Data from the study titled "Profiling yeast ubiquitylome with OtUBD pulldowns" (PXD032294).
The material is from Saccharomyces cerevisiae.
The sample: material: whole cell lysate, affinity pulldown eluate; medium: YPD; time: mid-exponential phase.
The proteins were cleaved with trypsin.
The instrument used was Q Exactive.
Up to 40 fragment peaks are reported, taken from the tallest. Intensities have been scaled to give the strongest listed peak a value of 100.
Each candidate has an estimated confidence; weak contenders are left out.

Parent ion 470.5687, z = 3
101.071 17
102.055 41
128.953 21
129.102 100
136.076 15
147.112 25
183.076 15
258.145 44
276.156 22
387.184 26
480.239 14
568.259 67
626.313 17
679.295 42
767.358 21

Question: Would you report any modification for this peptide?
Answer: No reportable modification.

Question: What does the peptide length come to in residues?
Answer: The peptide has 11 residues.

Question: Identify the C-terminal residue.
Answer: Residue: lysine (K).

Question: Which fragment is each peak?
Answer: y1 +K at 147.11 | y2 +E at 276.16 | y4 +YE at 568.26 | y6 +AQ at 767.36 | b2++ +KK at 129.10 | b4++ +EE at 258.15 | y3-H2O at 387.18 | y5-NH3 at 679.30 | b5-NH3 at 626.31 | imm Q at 101.07 | imm E at 102.06 | imm Y at 136.08

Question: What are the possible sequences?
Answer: {"KKEEQAQYEEK": "99%"}

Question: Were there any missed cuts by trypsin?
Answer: The number of missed sites is 2: after K1 and K2.